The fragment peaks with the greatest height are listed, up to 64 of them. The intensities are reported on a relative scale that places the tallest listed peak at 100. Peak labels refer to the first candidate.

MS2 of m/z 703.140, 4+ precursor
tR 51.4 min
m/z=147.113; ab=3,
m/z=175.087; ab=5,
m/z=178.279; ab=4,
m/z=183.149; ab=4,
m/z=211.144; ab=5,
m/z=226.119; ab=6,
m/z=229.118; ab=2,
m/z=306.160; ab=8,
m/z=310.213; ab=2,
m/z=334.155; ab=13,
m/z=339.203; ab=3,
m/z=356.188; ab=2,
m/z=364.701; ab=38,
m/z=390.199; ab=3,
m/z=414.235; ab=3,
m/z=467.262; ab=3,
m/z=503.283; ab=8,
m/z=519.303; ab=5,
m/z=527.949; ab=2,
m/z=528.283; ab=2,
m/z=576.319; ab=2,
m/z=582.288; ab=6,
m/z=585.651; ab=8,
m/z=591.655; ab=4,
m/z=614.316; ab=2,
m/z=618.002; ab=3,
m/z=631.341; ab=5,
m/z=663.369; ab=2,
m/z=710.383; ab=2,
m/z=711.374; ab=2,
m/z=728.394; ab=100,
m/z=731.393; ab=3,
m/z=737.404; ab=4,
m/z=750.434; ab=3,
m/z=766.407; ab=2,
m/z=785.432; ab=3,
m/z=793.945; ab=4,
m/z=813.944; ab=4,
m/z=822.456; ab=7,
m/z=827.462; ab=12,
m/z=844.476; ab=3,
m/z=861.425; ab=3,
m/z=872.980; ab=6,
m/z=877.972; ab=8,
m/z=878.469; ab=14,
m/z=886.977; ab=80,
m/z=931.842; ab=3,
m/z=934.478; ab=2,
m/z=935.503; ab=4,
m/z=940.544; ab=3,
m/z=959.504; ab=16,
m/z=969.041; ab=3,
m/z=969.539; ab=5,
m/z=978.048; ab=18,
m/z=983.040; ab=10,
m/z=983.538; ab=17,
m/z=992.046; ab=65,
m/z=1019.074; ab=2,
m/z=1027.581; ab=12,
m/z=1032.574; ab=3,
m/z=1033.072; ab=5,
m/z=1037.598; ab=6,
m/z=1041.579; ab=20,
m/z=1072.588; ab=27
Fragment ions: {"y1 +K": 147.113, "y3 +QD": 390.199, "y4 +L": 503.283, "y5 +Q": 631.341, "y6 +P": 728.394, "y6^2": 364.701, "y7 +V": 827.462, "y7^2": 414.235, "y8 +L": 940.544, "y9 +P": 1037.598, "y9^2": 519.303, "y18^2": 1033.072, "b12^2": 737.404, "b13^2 +L": 793.945, "b14^2 +G": 822.456, "b15^2 +E": 886.977, "b15^3": 591.655, "b16^2 +P": 935.503, "b17^2 +L": 992.046, "b18^2 +V": 1041.579, "y5-NH3": 614.316, "y6-H2O": 710.383, "y6-NH3": 711.374, "y6-NH3^2": 356.188, "b11-NH3^2": 663.369, "b13-NH3^2": 785.432, "b14-NH3^2": 813.944, "b15-H2O^2": 877.972, "b15-NH3^2": 878.469, "b17-H2O^2": 983.040, "b17-NH3^2": 983.538, "b18-H2O^2": 1032.574, "int(PL-CO)": 183.149, "int(PL)": 211.144, "int(PQ)": 226.119, "int(PLV)": 310.213, "int(PQL)": 339.203, "int(PQLQ)": 467.262, "int(PQLQD)": 582.288}
Interpretation: QIEAFRSRLIQMLGEPLVPQLQDK
Confidence in the match: confident
Modified residues: none; Chemical formula: C125H209N35O36S; Theoretical neutral mass: 2808.5320 Da; Share of listed intensity explained: 75%; Bond coverage: 12 of 23; Protein: SUMO-interacting motif-containing protein 1 (SIMC1, Q8NDZ2); Residues: 821-844; Species: Homo sapiens; Residues the ladder does not order: Q1-R6, S7-M12, Q22-D23

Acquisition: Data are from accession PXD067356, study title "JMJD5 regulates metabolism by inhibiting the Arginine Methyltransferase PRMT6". The study's record names Homo sapiens and Mus musculus. Peptides were produced with trypsin as the protease. How were the spectra acquired? On Orbitrap Fusion Lumos, using HCD.